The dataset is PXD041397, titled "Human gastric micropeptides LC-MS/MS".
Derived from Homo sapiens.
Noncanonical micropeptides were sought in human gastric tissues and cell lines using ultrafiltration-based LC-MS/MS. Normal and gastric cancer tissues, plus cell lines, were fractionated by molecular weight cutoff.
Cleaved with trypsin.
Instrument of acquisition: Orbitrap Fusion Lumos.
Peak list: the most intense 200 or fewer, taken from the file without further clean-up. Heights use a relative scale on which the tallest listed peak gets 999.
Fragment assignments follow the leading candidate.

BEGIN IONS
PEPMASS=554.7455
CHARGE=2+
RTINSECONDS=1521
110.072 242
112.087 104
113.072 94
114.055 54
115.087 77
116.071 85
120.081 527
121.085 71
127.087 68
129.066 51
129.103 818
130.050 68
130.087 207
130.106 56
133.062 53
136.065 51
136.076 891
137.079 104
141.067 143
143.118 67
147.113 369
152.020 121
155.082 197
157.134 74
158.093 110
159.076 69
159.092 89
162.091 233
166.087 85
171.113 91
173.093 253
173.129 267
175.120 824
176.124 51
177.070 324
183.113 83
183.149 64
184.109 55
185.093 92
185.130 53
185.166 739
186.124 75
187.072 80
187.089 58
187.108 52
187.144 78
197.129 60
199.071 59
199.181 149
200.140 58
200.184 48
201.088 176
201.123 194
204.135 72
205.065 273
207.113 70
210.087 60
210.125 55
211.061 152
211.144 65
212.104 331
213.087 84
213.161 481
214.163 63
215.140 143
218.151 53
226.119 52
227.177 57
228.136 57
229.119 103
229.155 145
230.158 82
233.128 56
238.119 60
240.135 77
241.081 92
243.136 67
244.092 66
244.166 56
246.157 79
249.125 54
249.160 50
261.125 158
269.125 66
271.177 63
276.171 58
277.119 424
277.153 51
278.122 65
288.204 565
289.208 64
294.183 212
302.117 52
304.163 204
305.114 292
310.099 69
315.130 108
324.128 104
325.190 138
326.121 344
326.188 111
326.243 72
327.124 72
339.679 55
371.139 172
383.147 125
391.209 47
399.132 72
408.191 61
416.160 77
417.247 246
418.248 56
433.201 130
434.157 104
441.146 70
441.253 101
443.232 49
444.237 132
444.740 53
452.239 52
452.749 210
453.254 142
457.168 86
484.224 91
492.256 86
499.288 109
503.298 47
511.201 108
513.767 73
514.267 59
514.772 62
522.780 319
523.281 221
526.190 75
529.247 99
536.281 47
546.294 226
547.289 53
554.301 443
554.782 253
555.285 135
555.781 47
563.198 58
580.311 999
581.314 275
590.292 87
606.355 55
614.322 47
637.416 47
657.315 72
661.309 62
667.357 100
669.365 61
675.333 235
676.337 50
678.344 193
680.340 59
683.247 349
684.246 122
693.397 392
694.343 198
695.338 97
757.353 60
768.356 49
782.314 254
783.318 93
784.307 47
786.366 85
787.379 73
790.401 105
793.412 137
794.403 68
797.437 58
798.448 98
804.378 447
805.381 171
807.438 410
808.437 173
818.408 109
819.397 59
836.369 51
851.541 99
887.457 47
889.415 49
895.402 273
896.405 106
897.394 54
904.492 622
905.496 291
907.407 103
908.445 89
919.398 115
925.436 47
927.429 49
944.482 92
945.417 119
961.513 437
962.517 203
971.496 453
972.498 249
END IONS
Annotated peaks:
  175.12 y1
  304.16 y2
  433.20 y3
  546.29 y4
  675.33 y5
  804.38 y6
  919.40 y7
  305.11 b2
  434.16 b3
  563.20 b4
  158.09 y1-NH3
  786.37 y6-H2O
  162.09 a1
  277.12 a2
  112.09 imm(R-NH3)
  136.08 imm(Y)
  137.08 imm(Y) 13C
  176.12 y1 13C
  278.12 a2 13C
  676.34 y5 13C
  805.38 y6 13C
Sequence: (+26.02)-YDEELEER [80%]